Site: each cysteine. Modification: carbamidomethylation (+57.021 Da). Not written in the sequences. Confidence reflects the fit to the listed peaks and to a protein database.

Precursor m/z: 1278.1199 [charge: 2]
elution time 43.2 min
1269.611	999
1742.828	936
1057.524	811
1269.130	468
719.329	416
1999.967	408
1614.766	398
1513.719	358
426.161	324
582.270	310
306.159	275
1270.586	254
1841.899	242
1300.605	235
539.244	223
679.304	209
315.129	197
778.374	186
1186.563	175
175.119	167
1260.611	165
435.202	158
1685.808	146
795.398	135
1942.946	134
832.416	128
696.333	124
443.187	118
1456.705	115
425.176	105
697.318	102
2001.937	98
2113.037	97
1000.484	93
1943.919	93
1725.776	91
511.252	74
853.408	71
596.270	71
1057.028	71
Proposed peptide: QGEQLGTVGATGGVNEPQLHFEMR
Assignment confidence: very high, 99%
Molecular formula: C108H171N33O37S | Calculated mass: 2554.2234 Da | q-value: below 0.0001 | Source protein: Cell division protein DipM (dipM, A0A0H3C9Q9) | Taxon: Caulobacter vibrioides | Precursor neutral mass: 2554.225 Da | Stretches of unproven order: Q1-E3, G13-V14, P17-Q18
Identified fragments:
1269.611	999 parent-NH3++
1742.828	936 y16+
1057.524	811 y8+
1269.130	468 ?
719.329	416 y5+
1999.967	408 y19+
1614.766	398 y14+
1513.719	358 y13+
426.161	324 b4-NH3+
582.270	310 y4+
306.159	275 y2+
1270.586	254 ?
1841.899	242 y17+
1300.605	235 y10+
539.244	223 b5-NH3+
679.304	209 ?
315.129	197 b3+
778.374	186 ?
1186.563	175 y9+
175.119	167 y1+
1260.611	165 ?
435.202	158 y3+
1685.808	146 y15+
795.398	135 b8-H2O+
1942.946	134 y18+
832.416	128 y6+
696.333	124 b7-H2O+
443.187	118 b4+
1456.705	115 y12+
425.176	105 b4-H2O+
697.318	102 b7-NH3+
2001.937	98 ?
2113.037	97 y20+
1000.484	93 y19++
1943.919	93 ?
1725.776	91 ?
511.252	74 ?
853.408	71 b9-NH3+
596.270	71 b6-NH3+
1057.028	71 y20++

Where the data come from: Sample organism: Caulobacter vibrioides. Conditions of this sample: strain: NA1000 derivative; material: cells; extract: anti-FLAG co-immunoprecipitation after formaldehyde crosslinking. Proteins were cut into peptides with trypsin. Instrument = Q Exactive Plus; fragmentation = HCD.